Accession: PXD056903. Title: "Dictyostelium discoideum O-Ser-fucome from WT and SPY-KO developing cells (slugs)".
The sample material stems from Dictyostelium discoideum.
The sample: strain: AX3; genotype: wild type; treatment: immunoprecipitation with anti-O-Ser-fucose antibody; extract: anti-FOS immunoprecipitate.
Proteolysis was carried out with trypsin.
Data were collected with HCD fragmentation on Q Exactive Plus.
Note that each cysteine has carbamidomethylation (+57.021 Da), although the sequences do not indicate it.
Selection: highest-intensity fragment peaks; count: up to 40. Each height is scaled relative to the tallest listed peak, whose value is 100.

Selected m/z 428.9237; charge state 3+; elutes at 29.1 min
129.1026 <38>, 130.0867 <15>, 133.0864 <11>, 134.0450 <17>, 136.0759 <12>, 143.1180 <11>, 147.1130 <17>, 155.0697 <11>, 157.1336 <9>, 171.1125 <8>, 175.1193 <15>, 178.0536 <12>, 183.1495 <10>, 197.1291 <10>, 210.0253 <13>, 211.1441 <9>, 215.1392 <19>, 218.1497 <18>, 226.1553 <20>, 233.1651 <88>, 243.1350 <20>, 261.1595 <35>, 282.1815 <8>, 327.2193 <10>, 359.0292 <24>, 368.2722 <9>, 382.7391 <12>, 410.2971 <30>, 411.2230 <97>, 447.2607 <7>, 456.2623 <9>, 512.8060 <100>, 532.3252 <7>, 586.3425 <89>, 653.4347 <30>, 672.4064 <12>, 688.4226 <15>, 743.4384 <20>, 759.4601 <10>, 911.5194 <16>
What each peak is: {"147.1130": "y1", "218.1497": "y2", "653.4347": "y6", "327.2193": "y6(2+)", "911.5194": "y8", "456.2623": "y8(2+)", "512.8060": "y9(2+)", "586.3425": "y10(2+)", "261.1595": "b2", "129.1026": "y1-18", "130.0867": "y1-17", "382.7391": "y7-18(2+)", "447.2607": "y8-18(2+)", "233.1651": "a2", "183.1495": "internal PI-28", "211.1441": "internal PI", "215.1392": "internal LE-28", "226.1553": "internal PK", "243.1350": "internal LE", "282.1815": "internal PIA"}
Candidate peptides:
  IFLEEPKPIAK (prob. 0.99)
Monoisotopic mass: 1283.7489 Da; Bond coverage: 6 of 10; Taxon: Dictyostelium discoideum; Order taken from the database: P6-I9